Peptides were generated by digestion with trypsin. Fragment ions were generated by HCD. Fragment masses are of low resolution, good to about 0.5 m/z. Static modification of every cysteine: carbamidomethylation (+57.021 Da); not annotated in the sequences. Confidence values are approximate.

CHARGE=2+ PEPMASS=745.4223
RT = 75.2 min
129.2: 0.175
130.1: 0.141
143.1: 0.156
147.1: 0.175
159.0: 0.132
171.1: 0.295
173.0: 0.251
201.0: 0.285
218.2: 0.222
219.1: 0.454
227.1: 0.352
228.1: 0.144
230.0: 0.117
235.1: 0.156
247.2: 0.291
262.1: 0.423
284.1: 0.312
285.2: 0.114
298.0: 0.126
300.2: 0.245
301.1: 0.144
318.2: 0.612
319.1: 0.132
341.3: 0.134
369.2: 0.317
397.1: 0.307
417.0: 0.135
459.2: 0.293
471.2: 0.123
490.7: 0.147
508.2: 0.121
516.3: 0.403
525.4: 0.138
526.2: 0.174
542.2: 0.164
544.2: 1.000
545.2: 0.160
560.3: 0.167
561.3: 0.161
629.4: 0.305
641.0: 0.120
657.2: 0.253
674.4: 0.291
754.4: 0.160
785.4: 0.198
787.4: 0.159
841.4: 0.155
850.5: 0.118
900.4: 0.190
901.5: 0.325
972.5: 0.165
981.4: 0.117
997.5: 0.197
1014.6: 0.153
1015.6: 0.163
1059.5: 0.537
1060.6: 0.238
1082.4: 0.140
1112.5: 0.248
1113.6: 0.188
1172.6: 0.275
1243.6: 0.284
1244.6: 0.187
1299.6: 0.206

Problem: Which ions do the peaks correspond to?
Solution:
262.1  y2 +SR
674.4  y6
787.4  y7 +L
901.5  y8 +N
972.5  y9 +A
1059.5  y10 +S
1172.6  y11 +L
1243.6  y12 +A
247.2  b2 +VF
318.2  b3 +A
544.2  y5-NH3
300.2  b3-H2O
219.1  a2
545.2  y5-NH3 iso1
1060.6  y10 iso1
1244.6  y12 iso1

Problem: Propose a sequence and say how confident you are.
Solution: VFALSANLIAIDSR
Posterior probability: 99%

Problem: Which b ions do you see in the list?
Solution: b2 and b3.

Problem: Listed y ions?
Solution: y2, y6, y7, y8, y9, y10, y11 and y12.